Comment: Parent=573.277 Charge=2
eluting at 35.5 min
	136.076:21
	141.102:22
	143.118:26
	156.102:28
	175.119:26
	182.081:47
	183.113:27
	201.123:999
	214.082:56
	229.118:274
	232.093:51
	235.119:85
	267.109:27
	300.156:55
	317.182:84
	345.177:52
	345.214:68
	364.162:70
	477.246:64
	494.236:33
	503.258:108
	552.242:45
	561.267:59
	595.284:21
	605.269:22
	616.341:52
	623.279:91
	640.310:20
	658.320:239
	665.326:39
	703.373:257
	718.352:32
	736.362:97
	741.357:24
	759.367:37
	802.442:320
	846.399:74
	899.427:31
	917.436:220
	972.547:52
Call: DIASTPHELY, probability 0.99
Modified residues: none; Molecular formula: C51H76N12O18; Intensity explained: 59%; Bonds covered: 6 of 9; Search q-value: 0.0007; Measured neutral mass: 1144.539 Da; Order not fixed by the main ion series: D1-I2, H7-L9
Peaks accounted for:
	136.076:21 (immonium Y)
	141.102:22 (?)
	143.118:26 (?)
	156.102:28 (?)
	175.119:26 (?)
	182.081:47 (y1)
	183.113:27 (?)
	201.123:999 (a2)
	214.082:56 (?)
	229.118:274 (b2)
	232.093:51 (?)
	235.119:85 (internal PH)
	267.109:27 (internal HE)
	300.156:55 (b3)
	317.182:84 (?)
	345.177:52 (?)
	345.214:68 (?)
	364.162:70 (internal PHE)
	477.246:64 (internal PHEL)
	494.236:33 (?)
	503.258:108 (?)
	552.242:45 (?)
	561.267:59 (y4)
	595.284:21 (?)
	605.269:22 (?)
	616.341:52 (?)
	623.279:91 (?)
	640.310:20 (y5-H2O)
	658.320:239 (y5)
	665.326:39 (?)
	703.373:257 (?)
	718.352:32 (?)
	736.362:97 (?)
	741.357:24 (y6-H2O)
	759.367:37 (y6)
	802.442:320 (?)
	846.399:74 (y7)
	899.427:31 (y8-H2O)
	917.436:220 (y8)
	972.547:52 (?)

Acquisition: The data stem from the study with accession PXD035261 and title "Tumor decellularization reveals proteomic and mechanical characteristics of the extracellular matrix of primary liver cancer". Sampled organism(s): Homo sapiens. Enzymatic digestion was performed using trypsin. Note that the data were acquired on Orbitrap Fusion Lumos with HCD fragmentation.